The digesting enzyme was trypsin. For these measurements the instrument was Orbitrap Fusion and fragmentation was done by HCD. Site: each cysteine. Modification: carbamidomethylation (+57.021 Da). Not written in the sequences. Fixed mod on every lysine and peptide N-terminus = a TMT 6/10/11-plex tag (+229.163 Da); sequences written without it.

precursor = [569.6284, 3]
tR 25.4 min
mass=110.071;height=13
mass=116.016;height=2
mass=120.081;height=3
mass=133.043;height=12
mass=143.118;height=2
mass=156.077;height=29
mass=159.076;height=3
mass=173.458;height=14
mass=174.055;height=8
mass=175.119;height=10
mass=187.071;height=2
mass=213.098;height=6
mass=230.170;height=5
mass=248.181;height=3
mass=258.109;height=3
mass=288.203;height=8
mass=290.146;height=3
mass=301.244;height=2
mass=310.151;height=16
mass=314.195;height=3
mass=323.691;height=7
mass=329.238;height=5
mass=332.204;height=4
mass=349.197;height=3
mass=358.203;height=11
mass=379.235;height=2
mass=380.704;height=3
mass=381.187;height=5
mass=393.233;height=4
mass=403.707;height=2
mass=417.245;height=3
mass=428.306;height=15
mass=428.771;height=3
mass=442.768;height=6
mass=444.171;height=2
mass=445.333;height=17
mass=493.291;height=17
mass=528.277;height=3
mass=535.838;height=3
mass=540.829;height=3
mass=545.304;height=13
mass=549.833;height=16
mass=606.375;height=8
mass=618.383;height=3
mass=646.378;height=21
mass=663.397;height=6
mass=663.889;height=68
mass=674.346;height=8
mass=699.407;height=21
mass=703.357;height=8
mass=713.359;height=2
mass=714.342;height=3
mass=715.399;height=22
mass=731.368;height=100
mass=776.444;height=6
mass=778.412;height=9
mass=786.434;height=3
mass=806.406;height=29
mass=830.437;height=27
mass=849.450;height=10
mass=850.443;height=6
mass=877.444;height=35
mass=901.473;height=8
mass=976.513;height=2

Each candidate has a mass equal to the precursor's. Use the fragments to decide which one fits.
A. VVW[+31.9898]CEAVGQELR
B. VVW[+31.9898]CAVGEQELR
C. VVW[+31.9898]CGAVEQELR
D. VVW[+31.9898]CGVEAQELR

Option B: VVW[+31.9898]CAVGEQELR. Matched b and y ion counts: 9 for A, 14 for B, 10 for C and 9 for D.

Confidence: fairly confident, 90%
Fragment assignments:
mz,ion
133.043,immonium C(cam)
159.076,internal GE-CO
175.119,y1
187.071,internal GE
230.170,tag ion
258.109,internal EQ
288.203,y2
301.244,a1
329.238,b1
417.245,y3
428.306,b2
444.171,internal GEQE
528.277,y4-NH3
545.304,y4
618.383,a3
646.378,b3
674.346,y5
713.359,y6-H2O
714.342,y6-NH3
731.368,y6
778.412,a4
806.406,b4
830.437,y7
849.450,a5
877.444,b5
901.473,y8
976.513,b6